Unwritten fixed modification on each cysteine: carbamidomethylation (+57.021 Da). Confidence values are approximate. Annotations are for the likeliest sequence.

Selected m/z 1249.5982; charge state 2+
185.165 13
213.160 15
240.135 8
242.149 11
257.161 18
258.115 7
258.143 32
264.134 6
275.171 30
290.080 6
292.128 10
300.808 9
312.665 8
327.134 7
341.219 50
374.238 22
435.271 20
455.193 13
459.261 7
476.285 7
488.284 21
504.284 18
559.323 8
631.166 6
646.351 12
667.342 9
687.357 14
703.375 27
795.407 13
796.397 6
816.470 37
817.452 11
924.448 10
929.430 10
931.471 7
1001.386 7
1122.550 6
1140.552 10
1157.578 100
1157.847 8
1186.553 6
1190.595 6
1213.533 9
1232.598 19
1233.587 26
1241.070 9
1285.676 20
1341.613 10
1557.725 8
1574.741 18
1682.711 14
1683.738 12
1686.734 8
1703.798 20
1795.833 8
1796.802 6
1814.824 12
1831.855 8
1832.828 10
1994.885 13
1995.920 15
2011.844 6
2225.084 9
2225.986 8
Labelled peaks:
a2	185.165
b2	213.160
int(LQ)	242.149
y2-H2O	257.161
y2-NH3	258.143
int(QY-CO)	264.134
y2	275.171
int(EC)	290.080
int(QY)	292.128
int(YY)	327.134
b3	341.219
y3	374.238
int(QYY)	455.193
a4	476.285
y4	488.284
b4	504.284
y5	559.323
y6	646.351
b5	667.342
y7	703.375
b6	795.407
y8	816.470
b7	924.448
y9	931.471
y11-NH3	1140.552
y11	1157.578
b9	1213.533
p-NH3(2+)	1241.070
y12	1285.676
b10	1341.613
y14-NH3	1557.725
y14	1574.741
b13	1682.711
y15-NH3	1686.734
y15	1703.798
b14	1795.833
y16-NH3	1814.824
y16	1831.855
y17	1994.885
Potential peptides: {"VLQYYQECEKPEDLGSANVQK": 0.99}
Modifications: only the fixed ones
Monoisotopic mass: 2497.1795 Da
Share of listed intensity explained: 73%
Cleavages seen: 16 of 20
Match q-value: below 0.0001
Observed mass: 2497.182 Da

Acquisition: In terms of species, the sample is from Rattus norvegicus. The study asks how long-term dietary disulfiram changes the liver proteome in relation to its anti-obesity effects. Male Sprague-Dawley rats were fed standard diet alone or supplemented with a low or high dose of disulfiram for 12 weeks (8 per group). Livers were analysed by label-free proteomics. Conditions of this sample: strain: Sprague-Dawley; material: liver; treatment: none (standard diet alone); dose: 0 mg/kg body weight; medium: standard diet; time: 12 weeks. Enzyme: trypsin. Acquisition details: instrument Q Exactive, fragmentation HCD.